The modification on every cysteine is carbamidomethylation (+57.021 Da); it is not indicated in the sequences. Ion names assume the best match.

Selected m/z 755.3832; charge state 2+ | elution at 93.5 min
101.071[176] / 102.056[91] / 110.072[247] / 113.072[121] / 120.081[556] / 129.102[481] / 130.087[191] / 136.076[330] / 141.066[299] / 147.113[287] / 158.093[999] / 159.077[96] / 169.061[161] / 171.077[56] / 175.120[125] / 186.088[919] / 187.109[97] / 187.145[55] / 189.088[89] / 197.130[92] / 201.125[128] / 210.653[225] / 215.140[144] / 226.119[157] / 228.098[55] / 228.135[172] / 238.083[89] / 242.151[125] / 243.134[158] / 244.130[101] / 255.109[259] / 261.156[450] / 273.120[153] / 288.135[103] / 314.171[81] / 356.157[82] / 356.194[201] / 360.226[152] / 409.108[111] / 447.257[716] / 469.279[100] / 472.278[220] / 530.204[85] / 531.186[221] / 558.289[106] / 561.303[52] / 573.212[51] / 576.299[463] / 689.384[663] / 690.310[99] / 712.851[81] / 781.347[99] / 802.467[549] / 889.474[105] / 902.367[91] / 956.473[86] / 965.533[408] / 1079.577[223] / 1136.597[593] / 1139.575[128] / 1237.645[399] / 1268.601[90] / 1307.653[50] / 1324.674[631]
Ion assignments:
  102.056 Imm-E
  129.102 y1-H2O
  130.087 y1-NH3
  136.076 Imm-Y
  141.066 internal AS-H2O
  147.113 y1
  158.093 a2
  159.077 internal AS
  169.061 b2-NH3
  171.077 internal ST-H2O
  186.088 b2
  187.109 internal SV
  189.088 internal ST
  215.140 internal LE-CO
  243.134 internal LE
  244.130 y2-NH3
  255.109 b3-H2O
  261.156 y2
  273.120 b3
  356.157 b4-H2O
  360.226 y3
  447.257 y4
  558.289 y5-H2O
  576.299 y5
  689.384 y6
  802.467 y7
  965.533 y8
  1079.577 y9
  1136.597 y10
  1237.645 y11
  1307.653 y12-NH3
  1324.674 y12
Likeliest peptide: NASTGNYLLESVNK (confidence 99%)
Molecular formula: C64H104N18O24; Precursor error: +3.2 ppm; Protein's organism: Homo sapiens; Neutral mass: 1508.752 Da

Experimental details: Sample origin: Homo sapiens. Recorded for this sample: material: stimulated saliva; extract: LysC and trypsin digest; method: nano-LC C18 reversed phase, Q Exactive HF, top12 DDA HCD. Fragmentation = HCD.